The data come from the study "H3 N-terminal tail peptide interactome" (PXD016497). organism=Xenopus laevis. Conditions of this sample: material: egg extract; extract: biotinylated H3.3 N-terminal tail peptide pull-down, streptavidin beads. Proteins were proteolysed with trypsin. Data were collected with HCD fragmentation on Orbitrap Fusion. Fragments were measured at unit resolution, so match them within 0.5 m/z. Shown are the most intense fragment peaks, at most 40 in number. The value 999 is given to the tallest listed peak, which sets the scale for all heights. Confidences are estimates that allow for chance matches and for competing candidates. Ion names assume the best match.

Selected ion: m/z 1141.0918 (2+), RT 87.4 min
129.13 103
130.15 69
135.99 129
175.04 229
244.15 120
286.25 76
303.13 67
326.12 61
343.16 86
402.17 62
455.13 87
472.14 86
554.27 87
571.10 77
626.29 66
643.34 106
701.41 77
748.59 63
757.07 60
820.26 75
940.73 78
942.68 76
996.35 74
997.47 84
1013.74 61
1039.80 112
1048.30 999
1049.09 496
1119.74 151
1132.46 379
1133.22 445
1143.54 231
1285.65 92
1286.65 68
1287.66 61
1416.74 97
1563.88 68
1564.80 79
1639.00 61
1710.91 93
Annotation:
y1 175.04
y2 303.13
y3 402.17
y5 643.34
y8 942.68
y11 1285.65
y12 1416.74
y13 1563.88
y14 1710.91
y17(2+) 1048.30
b3 343.16
b4 472.14
b5 571.10
b8 996.35
y2-NH3 286.25
y5-NH3 626.29
b3-NH3 326.12
b4-NH3 455.13
b5-NH3 554.27
b6-NH3 701.41
p-H2O(2+) 1132.46
y11 isotope 1286.65
y13 isotope 1564.80
Plausible peptides: {"ADREVFFMNTQSIVQLVQR": 0.99}
Modifications: none; Precursor error: +0.2 ppm; Backbone bonds with an ion: 12 of 18; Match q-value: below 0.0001; From protein: acetyl-CoA carboxylase (LOC108715603, A0A1L8HZX3); Stretches of unproven order: A1-D2, N9-Q11, S12-V14, Q15-L16